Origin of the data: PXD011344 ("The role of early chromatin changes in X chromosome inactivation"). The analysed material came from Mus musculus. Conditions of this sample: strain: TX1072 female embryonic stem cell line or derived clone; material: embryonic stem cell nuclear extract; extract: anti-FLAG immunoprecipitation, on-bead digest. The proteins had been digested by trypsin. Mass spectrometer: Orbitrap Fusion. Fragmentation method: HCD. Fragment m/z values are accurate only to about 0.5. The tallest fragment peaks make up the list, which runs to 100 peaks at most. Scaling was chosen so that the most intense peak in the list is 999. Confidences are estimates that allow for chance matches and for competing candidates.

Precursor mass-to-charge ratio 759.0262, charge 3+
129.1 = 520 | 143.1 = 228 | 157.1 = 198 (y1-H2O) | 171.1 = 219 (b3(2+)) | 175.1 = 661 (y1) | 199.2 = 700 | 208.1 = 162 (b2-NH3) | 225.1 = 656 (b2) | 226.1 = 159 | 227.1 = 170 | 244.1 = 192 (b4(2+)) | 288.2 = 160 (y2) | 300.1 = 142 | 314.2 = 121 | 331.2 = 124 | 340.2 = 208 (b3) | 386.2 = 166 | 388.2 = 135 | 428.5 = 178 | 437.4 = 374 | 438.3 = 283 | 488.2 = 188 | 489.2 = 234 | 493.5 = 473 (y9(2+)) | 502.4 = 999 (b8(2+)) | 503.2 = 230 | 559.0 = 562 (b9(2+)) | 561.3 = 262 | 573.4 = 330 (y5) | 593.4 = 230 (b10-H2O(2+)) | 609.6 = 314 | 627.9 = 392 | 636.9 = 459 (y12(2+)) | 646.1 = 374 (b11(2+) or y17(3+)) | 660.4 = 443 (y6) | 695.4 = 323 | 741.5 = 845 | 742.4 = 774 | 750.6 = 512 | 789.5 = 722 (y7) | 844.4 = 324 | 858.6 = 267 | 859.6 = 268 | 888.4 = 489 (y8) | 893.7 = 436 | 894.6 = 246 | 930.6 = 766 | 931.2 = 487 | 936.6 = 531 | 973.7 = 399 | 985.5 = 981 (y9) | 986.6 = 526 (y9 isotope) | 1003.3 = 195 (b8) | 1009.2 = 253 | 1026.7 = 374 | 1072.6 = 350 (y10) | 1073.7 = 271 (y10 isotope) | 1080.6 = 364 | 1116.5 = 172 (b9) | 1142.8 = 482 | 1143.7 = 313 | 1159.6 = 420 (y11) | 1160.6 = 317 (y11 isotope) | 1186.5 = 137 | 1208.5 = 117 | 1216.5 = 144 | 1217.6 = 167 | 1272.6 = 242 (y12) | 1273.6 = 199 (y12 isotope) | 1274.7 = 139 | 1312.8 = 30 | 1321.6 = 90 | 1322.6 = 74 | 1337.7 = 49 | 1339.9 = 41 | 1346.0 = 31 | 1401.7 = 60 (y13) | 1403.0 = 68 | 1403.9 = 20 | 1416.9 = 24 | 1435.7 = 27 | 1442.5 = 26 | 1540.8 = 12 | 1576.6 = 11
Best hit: SHDFYSHELSSPVESPTSLR
P(correct): 99%
PTMs: none; Error: +0.7 ppm; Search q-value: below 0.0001; Protein match: Mitogen-activated protein kinase kinase kinase 1 (Map3k1, F8VQ72); Protein positions: 492-511; Organism: Mus musculus